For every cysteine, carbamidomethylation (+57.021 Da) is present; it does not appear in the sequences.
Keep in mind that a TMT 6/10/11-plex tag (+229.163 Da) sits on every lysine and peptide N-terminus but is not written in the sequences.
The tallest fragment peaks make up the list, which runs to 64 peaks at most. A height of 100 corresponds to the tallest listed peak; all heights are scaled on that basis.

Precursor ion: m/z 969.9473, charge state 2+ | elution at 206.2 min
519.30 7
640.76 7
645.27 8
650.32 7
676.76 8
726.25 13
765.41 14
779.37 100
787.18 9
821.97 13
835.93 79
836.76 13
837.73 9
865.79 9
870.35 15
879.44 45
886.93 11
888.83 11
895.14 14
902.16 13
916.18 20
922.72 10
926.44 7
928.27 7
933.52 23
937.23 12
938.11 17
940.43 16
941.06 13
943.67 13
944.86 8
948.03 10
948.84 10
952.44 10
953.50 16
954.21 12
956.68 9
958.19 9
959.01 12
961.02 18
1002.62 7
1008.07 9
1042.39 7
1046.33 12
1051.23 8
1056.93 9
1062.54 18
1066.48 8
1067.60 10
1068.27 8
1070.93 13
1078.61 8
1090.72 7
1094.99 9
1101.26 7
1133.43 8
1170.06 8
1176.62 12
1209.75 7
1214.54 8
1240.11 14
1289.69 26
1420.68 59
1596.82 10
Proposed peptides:
  SPWSMDENLMHISY: 0.99
Modifications: only the fixed ones
Mass error: -2.8 ppm
Intensity explained: 41%
Bonds covered: 8 of 13
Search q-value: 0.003
From protein: Argininosuccinate synthase (Ass1, P09034)
Observed mass: 1937.880 Da
Specificity: one end was not made by the enzyme
Order not shown by the fragments: S1-D6
Marked peaks:
519.30	y_4
650.32	y_5
779.37	b_11(2+)
835.93	b_12(2+)
879.44	b_13(2+)
933.52	b_6
961.02	precursor-18(2+)
1062.54	b_7
1176.62	b_8
1289.69	b_9
1420.68	b_10

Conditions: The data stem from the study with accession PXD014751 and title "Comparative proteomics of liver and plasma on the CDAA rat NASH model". The sample was obtained from Rattus norvegicus. Experimental condition: strain: Han Wistar (RjHan:WI); time: 12 weeks on diet; diet: CDAA and CSAA animals mixed in one TMT plex. Enzyme used for proteolysis: trypsin. The mass spectrometer used was Orbitrap Fusion Lumos, with CID as the fragmentation method. The fragment scans are low resolution (about ±0.5 m/z).